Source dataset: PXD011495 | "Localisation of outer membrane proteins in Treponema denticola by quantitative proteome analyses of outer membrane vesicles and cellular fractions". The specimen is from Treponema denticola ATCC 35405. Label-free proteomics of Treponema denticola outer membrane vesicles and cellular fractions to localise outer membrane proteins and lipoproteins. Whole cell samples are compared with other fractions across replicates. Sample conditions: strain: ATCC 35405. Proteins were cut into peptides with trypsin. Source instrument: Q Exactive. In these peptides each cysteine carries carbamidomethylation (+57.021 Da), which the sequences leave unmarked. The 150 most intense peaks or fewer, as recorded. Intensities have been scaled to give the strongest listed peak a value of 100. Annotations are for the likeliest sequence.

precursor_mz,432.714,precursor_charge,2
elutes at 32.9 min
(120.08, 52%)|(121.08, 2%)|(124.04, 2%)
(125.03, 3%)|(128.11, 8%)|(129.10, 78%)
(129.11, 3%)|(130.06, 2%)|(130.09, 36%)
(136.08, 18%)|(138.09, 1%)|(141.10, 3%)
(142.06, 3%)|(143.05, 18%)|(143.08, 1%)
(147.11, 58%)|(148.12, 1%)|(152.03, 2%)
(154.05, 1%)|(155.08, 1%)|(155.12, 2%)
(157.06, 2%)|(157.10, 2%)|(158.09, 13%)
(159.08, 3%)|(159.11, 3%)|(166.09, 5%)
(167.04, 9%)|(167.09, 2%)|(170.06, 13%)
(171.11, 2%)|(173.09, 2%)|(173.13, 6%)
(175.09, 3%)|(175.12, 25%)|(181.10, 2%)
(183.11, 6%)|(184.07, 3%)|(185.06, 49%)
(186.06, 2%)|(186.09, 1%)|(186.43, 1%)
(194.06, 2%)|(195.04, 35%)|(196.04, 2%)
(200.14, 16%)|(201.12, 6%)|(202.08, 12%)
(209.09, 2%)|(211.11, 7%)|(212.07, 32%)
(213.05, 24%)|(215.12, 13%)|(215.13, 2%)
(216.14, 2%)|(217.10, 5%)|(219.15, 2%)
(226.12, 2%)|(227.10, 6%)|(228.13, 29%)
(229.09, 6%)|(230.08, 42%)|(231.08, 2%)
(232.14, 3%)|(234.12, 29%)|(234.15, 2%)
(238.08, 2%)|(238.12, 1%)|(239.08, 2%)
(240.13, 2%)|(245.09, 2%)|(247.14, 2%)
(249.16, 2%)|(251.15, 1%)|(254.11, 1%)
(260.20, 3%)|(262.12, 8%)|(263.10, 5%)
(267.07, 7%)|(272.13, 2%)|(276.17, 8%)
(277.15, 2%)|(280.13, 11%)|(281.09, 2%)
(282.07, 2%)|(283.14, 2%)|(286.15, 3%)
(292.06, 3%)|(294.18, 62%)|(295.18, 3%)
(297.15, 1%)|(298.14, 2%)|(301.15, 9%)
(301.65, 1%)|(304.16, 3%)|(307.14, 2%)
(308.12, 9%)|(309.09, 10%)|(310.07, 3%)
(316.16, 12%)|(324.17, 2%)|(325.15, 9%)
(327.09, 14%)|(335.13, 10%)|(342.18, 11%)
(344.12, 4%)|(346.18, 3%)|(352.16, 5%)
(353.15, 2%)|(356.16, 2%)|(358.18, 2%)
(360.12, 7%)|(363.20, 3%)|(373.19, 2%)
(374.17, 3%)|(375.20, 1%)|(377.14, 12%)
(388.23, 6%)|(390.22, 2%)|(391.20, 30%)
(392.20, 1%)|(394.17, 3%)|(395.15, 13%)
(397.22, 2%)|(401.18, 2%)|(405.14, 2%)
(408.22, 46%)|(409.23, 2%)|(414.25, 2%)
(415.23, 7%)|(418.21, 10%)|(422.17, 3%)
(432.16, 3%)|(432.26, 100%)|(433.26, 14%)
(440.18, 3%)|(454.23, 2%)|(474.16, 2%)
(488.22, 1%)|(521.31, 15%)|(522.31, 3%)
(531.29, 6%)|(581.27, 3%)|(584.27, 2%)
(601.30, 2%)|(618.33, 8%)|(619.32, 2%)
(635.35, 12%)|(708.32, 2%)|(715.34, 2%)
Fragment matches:
120.08 → immonium F
121.08 → immonium F isotope
129.10 → y(1)-H2O
130.09 → y(1)-NH3
147.11 → y(1)
148.12 → y(1) isotope
202.08 → a(2)
212.07 → b(2)-H2O
213.05 → b(2)-NH3
230.08 → b(2)
231.08 → b(2) isotope
276.17 → y(2)-H2O
277.15 → y(2)-NH3
294.18 → y(2)
295.18 → y(2) isotope
327.09 → b(3)-NH3
342.18 → internal-NNI
344.12 → b(3)
375.20 → y(6)++
390.22 → y(3)-H2O
391.20 → y(3)-NH3
392.20 → y(3)-NH3 isotope
408.22 → y(3)
409.23 → y(3) isotope
440.18 → b(4)-NH3
521.31 → y(4)
522.31 → y(4) isotope
618.33 → y(5)-NH3
635.35 → y(5)
Proposed peptides:
1. DNNINFK (confidence 0.99)
Modified residues: none; Molecular formula: C37H57N11O13; Monoisotopic mass: 863.4137 Da; Intensity explained: 43%; Cleavages seen: 6 of 6; From protein: Protochlamydia outer membrane protein domain-containing protein (TDE_0981, Q73P18); Residues: 76-82; Organism: Treponema denticola; Neutral mass: 863.413 Da